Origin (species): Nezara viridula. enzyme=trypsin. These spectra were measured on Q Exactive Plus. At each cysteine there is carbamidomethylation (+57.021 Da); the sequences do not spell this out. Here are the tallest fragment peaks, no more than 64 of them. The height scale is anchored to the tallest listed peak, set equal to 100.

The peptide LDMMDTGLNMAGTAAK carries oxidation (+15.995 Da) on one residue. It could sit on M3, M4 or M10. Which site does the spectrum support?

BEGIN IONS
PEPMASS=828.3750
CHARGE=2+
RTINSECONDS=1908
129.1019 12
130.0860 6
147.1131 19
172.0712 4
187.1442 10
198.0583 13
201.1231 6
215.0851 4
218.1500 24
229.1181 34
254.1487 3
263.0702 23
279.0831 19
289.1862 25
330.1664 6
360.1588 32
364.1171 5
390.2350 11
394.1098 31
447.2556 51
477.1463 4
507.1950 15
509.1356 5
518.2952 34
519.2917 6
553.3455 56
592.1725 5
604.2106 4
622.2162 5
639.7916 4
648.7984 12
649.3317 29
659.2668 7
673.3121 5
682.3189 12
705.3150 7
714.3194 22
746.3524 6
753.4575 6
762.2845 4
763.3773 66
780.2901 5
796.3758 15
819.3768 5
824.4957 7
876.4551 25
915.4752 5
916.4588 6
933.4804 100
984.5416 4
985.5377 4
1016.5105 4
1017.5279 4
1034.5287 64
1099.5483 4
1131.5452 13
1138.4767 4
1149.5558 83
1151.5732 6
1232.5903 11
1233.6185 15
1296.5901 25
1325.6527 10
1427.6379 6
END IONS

ion(s): b3 at 360.1588, y13++ at 648.7984 and y13 at 1296.5901 | fits: M4 | does not fit: M3. What is seen for y8 at 763.3773, y10 at 933.4804 and y12 at 1149.5558 fits M4 and does not fit M10. The site is M4: LDMM[+15.9949]DTGLNMAGTAAK.

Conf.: very high, 99%
Fragment annotation:
147.11: y1
218.15: y2
289.19: y3
390.24: y4
447.26: y5
518.30: y6
649.33: y7
763.38: y8
876.46: y9
933.48: y10
1034.53: y11
1149.56: y12
1296.59: y13
648.80: y13++
1427.64: y14
714.32: y14++
229.12: b2
360.16: b3
507.20: b4
622.22: b5
780.29: b7
129.10: y1-H2O
130.09: y1-NH3
746.35: y8-NH3
915.48: y10-H2O
916.46: y10-NH3
1016.51: y11-H2O
1131.55: y12-H2O
1232.59: y13-CH4SO
639.79: y13-H2O++
682.32: y14-CH4SO++
705.32: y14-H2O++
604.21: b5-H2O
659.27: b6-CH4SO
762.28: b7-H2O
201.12: a2
796.38: precursor-CH4SO++
819.38: precursor-H2O++
263.07: internal-M[+15.9949]D
279.08: internal-MM[+15.9949]
364.12: internal-M[+15.9949]DT
394.11: internal-DMM[+15.9949]
509.14: internal-DMM[+15.9949]D